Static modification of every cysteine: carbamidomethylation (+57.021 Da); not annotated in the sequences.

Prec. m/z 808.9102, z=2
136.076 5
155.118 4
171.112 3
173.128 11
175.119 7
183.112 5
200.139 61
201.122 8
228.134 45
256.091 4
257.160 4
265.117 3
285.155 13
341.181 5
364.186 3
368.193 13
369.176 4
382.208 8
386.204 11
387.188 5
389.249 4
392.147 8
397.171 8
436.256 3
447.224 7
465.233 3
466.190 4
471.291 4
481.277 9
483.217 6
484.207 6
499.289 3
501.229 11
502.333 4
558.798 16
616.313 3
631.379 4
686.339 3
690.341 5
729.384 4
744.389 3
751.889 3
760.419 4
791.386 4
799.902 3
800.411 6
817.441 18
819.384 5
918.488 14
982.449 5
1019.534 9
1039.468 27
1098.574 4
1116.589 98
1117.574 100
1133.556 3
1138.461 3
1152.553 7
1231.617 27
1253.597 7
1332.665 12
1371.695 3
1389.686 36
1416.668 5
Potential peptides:
* NLGTDPTTGEELTLR (high)
Modified residues: none; Calculated monoisotopic mass: 1615.8053 Da; Cleavages seen: 13 of 14; Neutral mass: 1615.806 Da
Assigned peaks:
- int(LG), 171.112
- y1, 175.119
- a2, 200.139
- b2, 228.134
- a3, 257.160
- b3, 285.155
- b4-H2O, 368.193
- b4-NH3, 369.176
- b4, 386.204
- int(LGTD), 387.188
- y3, 389.249
- b5-H2O, 483.217
- b5-NH3, 484.207
- b5, 501.229
- y4, 502.333
- y10 2+, 558.798
- y11 2+, 616.313
- y5, 631.379
- y13-H2O 2+, 686.339
- y14 2+, 751.889
- y6, 760.419
- precursor-H2O 2+, 799.902
- precursor-H2O 2+ iso1, 800.411
- y7, 817.441
- y8, 918.488
- y9, 1019.534
- y10-H2O, 1098.574
- y10, 1116.589
- y11, 1231.617
- y12, 1332.665
- y13, 1389.686

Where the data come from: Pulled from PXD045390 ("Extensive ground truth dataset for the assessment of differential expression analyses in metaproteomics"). Protease used: trypsin. Instrument: Orbitrap Exploris 480, HCD.